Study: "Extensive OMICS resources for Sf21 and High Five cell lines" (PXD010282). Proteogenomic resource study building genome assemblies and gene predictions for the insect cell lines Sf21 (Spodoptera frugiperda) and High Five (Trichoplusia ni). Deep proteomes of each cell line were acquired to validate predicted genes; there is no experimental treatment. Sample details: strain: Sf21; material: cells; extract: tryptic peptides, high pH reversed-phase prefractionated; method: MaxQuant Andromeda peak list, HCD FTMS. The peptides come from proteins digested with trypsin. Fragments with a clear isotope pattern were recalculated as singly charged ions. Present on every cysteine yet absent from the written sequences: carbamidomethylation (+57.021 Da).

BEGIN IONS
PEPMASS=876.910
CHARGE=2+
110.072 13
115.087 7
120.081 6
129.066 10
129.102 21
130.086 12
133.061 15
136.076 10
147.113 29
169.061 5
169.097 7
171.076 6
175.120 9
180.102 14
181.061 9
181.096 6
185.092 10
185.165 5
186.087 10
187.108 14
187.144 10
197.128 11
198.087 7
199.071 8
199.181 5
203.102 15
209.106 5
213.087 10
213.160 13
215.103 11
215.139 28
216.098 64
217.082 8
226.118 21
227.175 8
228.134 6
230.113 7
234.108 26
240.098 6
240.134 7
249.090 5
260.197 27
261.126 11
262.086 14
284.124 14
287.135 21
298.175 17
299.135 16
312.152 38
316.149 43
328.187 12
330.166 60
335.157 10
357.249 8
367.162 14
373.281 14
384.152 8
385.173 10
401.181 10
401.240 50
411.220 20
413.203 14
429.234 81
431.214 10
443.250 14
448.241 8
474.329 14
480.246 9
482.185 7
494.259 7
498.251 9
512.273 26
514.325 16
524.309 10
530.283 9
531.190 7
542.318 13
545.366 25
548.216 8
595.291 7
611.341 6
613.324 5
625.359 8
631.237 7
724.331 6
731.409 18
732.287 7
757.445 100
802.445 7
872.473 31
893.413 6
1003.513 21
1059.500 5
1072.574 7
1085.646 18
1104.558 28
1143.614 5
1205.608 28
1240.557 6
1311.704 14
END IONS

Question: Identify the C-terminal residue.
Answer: K, that is, lysine.

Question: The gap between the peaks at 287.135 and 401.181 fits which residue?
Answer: The residue matching the gap of 114.046 is asparagine (N), residue mass 114.043.

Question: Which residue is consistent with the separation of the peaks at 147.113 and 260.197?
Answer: The gap is 113.084, which matches leucine or isoleucine (L/I), residue mass 113.084.

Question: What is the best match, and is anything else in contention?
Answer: TNANM(ox)TTMDPDATILK, probability 0.99

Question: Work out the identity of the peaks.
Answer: 129.102 y1-H2O | 130.086 y1-NH3 | 147.113 y1 | 198.087 b2-H2O | 199.071 b2-NH3 | 216.098 b2 | 260.197 y2 | 284.124 internal PDA | 287.135 b3 | 373.281 y3 | 384.152 b4-NH3 | 385.173 internal PDAT | 401.181 b4 | 474.329 y4 | 531.190 b5-NH3 | 545.366 y5 | 548.216 b5 | 611.341 internal PDATIL | 757.445 y7 | 872.473 y8 | 1003.513 y9 | 1104.558 y10 | 1205.608 y11

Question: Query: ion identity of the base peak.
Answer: m/z 757.445 represents y7, namely the last 7 residues (PDATILK), charge 1+.

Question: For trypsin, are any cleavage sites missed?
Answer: No missed sites.

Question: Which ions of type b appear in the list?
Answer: b2, b3, b4 and b5.

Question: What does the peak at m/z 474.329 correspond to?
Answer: The m/z 474.329 peak is y4, meaning the last 4 residues (TILK), charge 1+.